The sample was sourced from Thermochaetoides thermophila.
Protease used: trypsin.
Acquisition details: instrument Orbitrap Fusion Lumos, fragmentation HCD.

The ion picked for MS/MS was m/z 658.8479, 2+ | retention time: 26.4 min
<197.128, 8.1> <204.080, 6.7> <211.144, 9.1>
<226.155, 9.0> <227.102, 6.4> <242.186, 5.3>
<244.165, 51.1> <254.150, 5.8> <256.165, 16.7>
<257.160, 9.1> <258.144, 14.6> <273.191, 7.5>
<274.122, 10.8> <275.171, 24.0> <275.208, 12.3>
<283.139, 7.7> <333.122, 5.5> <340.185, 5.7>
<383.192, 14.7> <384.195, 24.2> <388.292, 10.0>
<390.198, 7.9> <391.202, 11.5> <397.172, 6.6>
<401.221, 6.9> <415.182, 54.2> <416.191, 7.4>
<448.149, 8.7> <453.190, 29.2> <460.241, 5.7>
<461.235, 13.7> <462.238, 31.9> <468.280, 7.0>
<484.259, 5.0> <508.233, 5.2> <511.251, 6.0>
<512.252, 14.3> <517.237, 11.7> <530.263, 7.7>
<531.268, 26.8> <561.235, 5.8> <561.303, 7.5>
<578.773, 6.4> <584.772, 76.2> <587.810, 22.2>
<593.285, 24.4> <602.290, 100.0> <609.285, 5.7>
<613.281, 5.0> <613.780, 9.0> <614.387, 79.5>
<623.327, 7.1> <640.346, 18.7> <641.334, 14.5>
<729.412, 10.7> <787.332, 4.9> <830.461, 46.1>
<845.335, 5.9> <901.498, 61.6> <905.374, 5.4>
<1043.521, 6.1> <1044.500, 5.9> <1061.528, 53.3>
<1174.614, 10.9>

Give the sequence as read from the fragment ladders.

Given a precursor m/z of 658.8479 and a charge of 2+, the neutral mass equals 1315.681 Da.

Stepping through the y ions from the C-terminus, beginning from water plus a proton (19.018):
y2 275.208: +256.190 = a gap consistent with K + K
y3 388.292: +113.084 = L/I
y5 614.387: +226.095 = a gap that fits E + P (order open)
y6 729.412: +115.025 = D
y7 830.461: +101.049 = T
y8 901.498: +71.037 = A
y9 1061.528: +160.030 = C(+57.02)
y10 1174.614: +113.086 = L/I
From the final y ion to the whole peptide (MH+): 142.07 = a gap consistent with A + A

These singly charged ions give only part of the sequence: [gap 142.07]LC(cam)ATD[gap 226.095]L[gap 256.190]. Any L could be I.

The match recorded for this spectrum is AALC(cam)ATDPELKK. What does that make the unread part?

The gap of 142.07 is AA, calculated 142.074.
The gap of 226.095 is PE, calculated 226.095.
The gap of 256.190 is KK, calculated 256.190.
The peptide's calculated mass is 1315.681 Da.

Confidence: confident, 99%
Annotation: 256.165 -> b_3; 275.208 -> y_2; 333.122 -> C(cam)AT internal; 340.185 -> PEL internal; 388.292 -> y_3; 448.149 -> C(cam)ATD internal; 468.280 -> PELK internal; 531.268 -> y_9^2; 587.810 -> y_10^2; 614.387 -> y_5; 623.327 -> y_11^2; 729.412 -> y_6; 830.461 -> y_7; 901.498 -> y_8; 1043.521 -> y_9-18; 1044.500 -> y_9-17; 1061.528 -> y_9; 1174.614 -> y_10